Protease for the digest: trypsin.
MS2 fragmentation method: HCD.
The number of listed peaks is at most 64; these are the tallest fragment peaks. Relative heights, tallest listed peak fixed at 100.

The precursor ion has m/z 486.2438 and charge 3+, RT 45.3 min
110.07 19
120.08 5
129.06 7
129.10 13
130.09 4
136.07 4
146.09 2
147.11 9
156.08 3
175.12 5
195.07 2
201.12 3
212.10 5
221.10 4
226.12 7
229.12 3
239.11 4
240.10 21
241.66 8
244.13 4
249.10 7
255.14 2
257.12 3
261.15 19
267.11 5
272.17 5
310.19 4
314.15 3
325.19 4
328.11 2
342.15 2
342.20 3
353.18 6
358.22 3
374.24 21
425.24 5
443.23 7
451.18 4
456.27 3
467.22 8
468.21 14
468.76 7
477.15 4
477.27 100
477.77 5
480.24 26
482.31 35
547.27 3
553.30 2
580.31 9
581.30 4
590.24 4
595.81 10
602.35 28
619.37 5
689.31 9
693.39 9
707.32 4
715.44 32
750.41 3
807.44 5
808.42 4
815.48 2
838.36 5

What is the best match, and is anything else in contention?
EHC[+125.0477]IVMHPLPR
Assignment confidence: confident, 99%
Other candidates: none

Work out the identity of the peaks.
482.31: y4 | 480.24: parent-H2O³⁺ | 110.07: imm H | 595.81: y9²⁺ | 689.31: b5-H2O | 241.66: y4²⁺ | 249.10: b2-H2O | 443.23: y10³⁺ | 619.37: y5 | 838.36: b6 | 425.24: y7²⁺ | 175.12: y1 | 272.17: y2 | 267.11: b2 | 239.11: a2 | 590.24: b4-H2O | 477.15: b3-H2O | 707.32: b5 | 310.19: y5²⁺ | 750.41: y6 | 255.14: y2-NH3